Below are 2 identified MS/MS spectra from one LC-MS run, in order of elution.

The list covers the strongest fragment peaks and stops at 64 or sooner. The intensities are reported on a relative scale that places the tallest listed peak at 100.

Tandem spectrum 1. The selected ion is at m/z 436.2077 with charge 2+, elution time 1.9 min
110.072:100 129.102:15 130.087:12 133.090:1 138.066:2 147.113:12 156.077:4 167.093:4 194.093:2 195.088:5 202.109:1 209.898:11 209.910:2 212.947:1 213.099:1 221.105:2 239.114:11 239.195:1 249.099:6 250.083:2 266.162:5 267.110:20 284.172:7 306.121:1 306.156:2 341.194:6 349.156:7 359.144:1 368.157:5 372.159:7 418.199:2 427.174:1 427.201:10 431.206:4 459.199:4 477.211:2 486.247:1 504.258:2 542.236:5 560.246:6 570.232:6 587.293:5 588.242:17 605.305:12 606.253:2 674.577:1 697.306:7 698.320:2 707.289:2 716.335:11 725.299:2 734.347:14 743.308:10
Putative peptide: HETYGHK (prob. 99%)
Peak assignments:
- immonium H, 110.072
- y1-H2O, 129.102
- y1-NH3, 130.087
- y1, 147.113
- internal-GH-CO, 167.093
- internal-GH, 195.088
- a2, 239.114
- b2-H2O, 249.099
- y2-H2O, 266.162
- b2, 267.110
- y2, 284.172
- y3, 341.194
- b3, 368.157
- parent-H2O²⁺, 427.201
- internal-TYGH, 459.199
- y4-H2O, 486.247
- y4, 504.258
- a5, 560.246
- b5-H2O, 570.232
- y5-H2O, 587.293
- b5, 588.242
- y5, 605.305
- a6, 697.306
- b6-H2O, 707.289
- y6-H2O, 716.335
- b6, 725.299
- y6, 734.347

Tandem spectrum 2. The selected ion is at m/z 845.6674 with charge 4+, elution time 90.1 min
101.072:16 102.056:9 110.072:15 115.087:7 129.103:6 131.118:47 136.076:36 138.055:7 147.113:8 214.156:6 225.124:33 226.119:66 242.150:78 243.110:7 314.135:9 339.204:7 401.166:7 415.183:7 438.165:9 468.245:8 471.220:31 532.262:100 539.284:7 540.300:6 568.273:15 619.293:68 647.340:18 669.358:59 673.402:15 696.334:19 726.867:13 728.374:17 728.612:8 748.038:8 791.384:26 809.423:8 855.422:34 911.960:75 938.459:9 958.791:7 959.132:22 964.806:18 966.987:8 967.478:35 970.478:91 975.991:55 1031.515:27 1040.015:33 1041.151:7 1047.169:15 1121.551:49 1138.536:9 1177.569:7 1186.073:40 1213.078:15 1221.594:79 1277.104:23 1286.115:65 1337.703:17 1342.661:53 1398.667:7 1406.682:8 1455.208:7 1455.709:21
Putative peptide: LQNDPQLEAEYQQLQEDHQRQDQLREK (prob. 99%)
Peak assignments:
- immonium Q, 101.072
- immonium E, 102.056
- immonium H, 110.072
- y1-H2O, 129.103
- immonium Y, 136.076
- y1, 147.113
- a2, 214.156
- b2-NH3, 225.124
- internal-PQ, 226.119
- b2, 242.150
- internal-QN, 243.110
- internal-PQL, 339.204
- internal-PQLE, 468.245
- b4, 471.220
- internal-PQLEA, 539.284
- b5, 568.273
- y10²⁺, 669.358
- y5, 673.402
- b6, 696.334
- y11²⁺, 726.867
- y17³⁺, 748.038
- y12²⁺, 791.384
- b7, 809.423
- y13²⁺, 855.422
- y14²⁺, 911.960
- b8, 938.459
- y15-H2O²⁺, 966.987
- y15-NH3²⁺, 967.478
- y23³⁺, 970.478
- y15²⁺, 975.991
- y16-NH3²⁺, 1031.515
- y16²⁺, 1040.015
- y17²⁺, 1121.551
- b10, 1138.536
- y18-NH3²⁺, 1177.569
- y18²⁺, 1186.073
- y19-NH3²⁺, 1213.078
- y19²⁺, 1221.594
- y20-H2O²⁺, 1277.104
- y20²⁺, 1286.115
- y10, 1337.703
- y21²⁺, 1342.661
- y22²⁺, 1406.682
- y23²⁺, 1455.208
- y23²⁺ M+1, 1455.709

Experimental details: The sample under study is from Homo sapiens. Experimental condition: material: stimulated saliva; extract: LysC and trypsin digest; method: nano-LC C18 reversed phase, Q Exactive HF, top12 DDA HCD. The protease used was trypsin. Fragmentation used: HCD.